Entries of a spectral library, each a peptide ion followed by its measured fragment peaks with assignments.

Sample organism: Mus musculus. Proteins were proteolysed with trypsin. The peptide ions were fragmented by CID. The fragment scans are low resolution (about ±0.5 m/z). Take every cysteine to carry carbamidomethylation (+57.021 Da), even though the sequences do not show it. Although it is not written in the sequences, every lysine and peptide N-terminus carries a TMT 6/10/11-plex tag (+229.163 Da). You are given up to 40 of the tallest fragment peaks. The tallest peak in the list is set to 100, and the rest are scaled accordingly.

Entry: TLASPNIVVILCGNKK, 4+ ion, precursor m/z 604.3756
> 367.19=5
> 376.15=34 [y1]
> 377.28=5 [y1 M+1]
> 424.39=14 [y3^2]
> 430.97=7
> 444.37=5 [b2]
> 449.76=4
> 452.88=60 [y4^2]
> 463.88=45
> 497.08=13 [y9^3]
> 513.37=45 [b8^2]
> 524.19=14
> 527.27=3
> 532.85=100 [y5^2]
> 541.24=4
> 562.87=69 [b9^2]
> 577.95=4
> 580.76=4
> 586.22=5
> 589.50=60 [y6^2]
> 592.61=3
> 595.08=6
> 596.45=3
> 619.39=74 [b10^2]
> 637.42=8
> 645.87=49 [y7^2]
> 675.79=49 [b11^2]
> 676.48=32
> 680.50=97
> 684.14=3
> 686.88=4
> 695.55=59 [y8^2]
> 710.25=4
> 738.69=3
> 744.94=19 [y9^2]
> 755.49=5
> 756.28=14 [b12^2]
> 878.87=5
> 926.20=4
> 927.17=4
Probability: 99%

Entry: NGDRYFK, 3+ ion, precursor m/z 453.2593
> 230.27=14
> 237.30=11
> 322.85=5
> 336.85=27 [b4^2]
> 344.13=5 [b1]
> 376.37=28 [y1]
> 400.59=100
> 413.60=12
> 417.98=11
> 419.65=24
> 421.91=100 [y4^2]
> 426.94=61
> 432.10=21
> 433.49=10
> 434.99=7
> 438.91=6
> 440.61=4
> 441.69=5
> 444.46=16
> 447.30=54 [parent-H2O^3]
> 448.46=4
> 473.27=7
> 491.82=4 [b6^2]
> 500.82=30
> 507.95=6 [y6^2]
> 516.20=42 [b3]
> 517.18=8 [b3 M+1]
> 523.33=18 [y2]
> 564.97=11
> 592.53=6
> 593.45=5
> 600.72=78
> 602.06=57
> 612.94=5
> 628.94=14
> 655.32=11
> 669.39=15 [y3-NH3]
> 686.37=21 [y3]
> 687.58=4
> 818.28=5
Probability: 98%

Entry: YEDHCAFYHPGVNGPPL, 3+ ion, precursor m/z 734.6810
> 229.09=4 [y2]
> 326.12=15 [y3]
> 327.16=4
> 382.98=5 [y4]
> 457.79=4
> 467.73=9 [b5^2]
> 503.32=13 [b6^2]
> 576.86=11 [b7^2]
> 620.46=4
> 626.38=41 [b14^3]
> 637.08=5 [b3]
> 643.79=27
> 649.56=6
> 652.98=16 [y7]
> 658.76=100 [b15^3 or b8^2]
> 681.81=11
> 690.99=9 [b16^3]
> 697.28=4
> 699.65=38
> 702.61=8
> 708.17=4
> 713.31=20
> 714.86=5 [y13^2]
> 719.52=16
> 722.78=11
> 723.47=6
> 726.56=19 [b9^2]
> 727.34=15
> 729.00=29
> 750.12=11 [y8]
> 751.12=5 [y8 M+1]
> 775.03=7
> 853.52=35 [b12^2]
> 861.91=5
> 878.20=5
> 910.65=38 [b13^2]
> 930.12=25 [b14-H2O^2 or b14-NH3^2]
> 939.16=90 [b14^2]
> 987.43=16 [b15^2]
> 988.17=6
Probability: 99%

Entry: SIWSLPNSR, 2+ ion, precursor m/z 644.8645
> 230.22=8
> 317.25=14 [b1]
> 412.48=7
> 430.26=19 [b2]
> 456.14=13 [y4-NH3]
> 473.16=17 [y4]
> 578.86=9
> 584.79=16
> 585.96=9
> 599.75=41
> 604.20=7
> 609.77=72
> 611.19=9
> 611.97=100
> 616.27=12 [b3]
> 618.00=22
> 618.79=13
> 620.79=6
> 623.78=27
> 626.92=23
> 627.96=6
> 629.91=12
> 633.16=14
> 634.20=74
> 634.87=9
> 636.02=80 [parent-H2O^2]
> 638.61=7
> 639.27=8
> 673.25=20 [y6]
> 703.22=13 [b4]
> 798.28=11 [b5-H2O]
> 816.22=33 [b5]
> 859.28=34 [y7]
> 972.45=17 [y8]
> 1059.40=10
> 1130.31=6
> 1131.25=14
> 1132.28=11
> 1133.28=11
> 1134.34=16
Probability: 99%

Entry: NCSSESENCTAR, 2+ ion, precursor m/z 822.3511
> 344.26=5 [b1]
> 433.33=3
> 503.94=6
> 591.24=4 [b3]
> 604.07=4 [y5-NH3]
> 621.20=13 [y5]
> 622.19=12
> 649.79=3
> 751.09=3
> 768.40=4
> 770.50=4
> 777.30=20
> 779.08=4
> 791.87=6
> 794.77=4
> 800.73=12
> 801.74=6
> 807.33=21 [b5]
> 808.27=12 [b5 M+1]
> 814.11=100 [parent-NH3^2]
> 837.24=12 [y7]
> 838.37=14
> 894.38=6 [b6]
> 1017.59=4
> 1023.29=12 [b7]
> 1024.23=14
> 1054.20=5
> 1138.81=4
> 1140.24=5 [y10]
> 1141.35=6
> 1300.33=3 [y11]
> 1301.30=9
> 1399.53=4
> 1415.52=4
> 1470.44=7
> 1486.44=5
> 1487.37=8
> 1488.52=9
> 1489.42=11
> 1490.46=7
Probability: 99%